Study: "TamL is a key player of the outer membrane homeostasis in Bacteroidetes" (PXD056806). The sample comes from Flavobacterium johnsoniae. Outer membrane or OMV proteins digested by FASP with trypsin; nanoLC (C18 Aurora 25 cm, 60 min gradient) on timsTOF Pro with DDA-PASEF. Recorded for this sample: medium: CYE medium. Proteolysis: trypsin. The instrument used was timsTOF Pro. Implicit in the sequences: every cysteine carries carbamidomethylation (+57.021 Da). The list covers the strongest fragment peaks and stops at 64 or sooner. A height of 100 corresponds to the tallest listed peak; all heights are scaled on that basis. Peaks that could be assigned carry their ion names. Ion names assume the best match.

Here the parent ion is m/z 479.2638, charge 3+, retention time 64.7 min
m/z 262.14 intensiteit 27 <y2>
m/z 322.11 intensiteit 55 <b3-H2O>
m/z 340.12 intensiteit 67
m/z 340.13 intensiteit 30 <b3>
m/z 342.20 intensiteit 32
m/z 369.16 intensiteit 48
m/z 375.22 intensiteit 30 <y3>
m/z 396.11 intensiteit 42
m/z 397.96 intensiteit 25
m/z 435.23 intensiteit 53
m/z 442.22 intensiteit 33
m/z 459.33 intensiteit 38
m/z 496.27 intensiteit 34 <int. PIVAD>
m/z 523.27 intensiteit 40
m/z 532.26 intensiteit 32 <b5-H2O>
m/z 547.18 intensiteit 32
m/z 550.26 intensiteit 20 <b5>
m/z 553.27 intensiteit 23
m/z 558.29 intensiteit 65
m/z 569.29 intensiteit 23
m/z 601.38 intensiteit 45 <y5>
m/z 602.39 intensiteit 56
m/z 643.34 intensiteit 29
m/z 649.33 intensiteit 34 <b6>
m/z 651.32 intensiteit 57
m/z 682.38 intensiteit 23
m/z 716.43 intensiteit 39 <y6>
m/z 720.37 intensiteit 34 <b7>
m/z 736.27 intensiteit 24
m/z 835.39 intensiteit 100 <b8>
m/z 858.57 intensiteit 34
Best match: SDHPIVADIILDK
Assignment confidence: high
Chemical formula: C64H106N16O21
Calculated mass: 1434.7718 Da
Precursor mass error: -1.6 ppm
Explained intensity: 39%
Cleavages seen: 7 of 12
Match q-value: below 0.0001
Precursor neutral mass: 1434.770 Da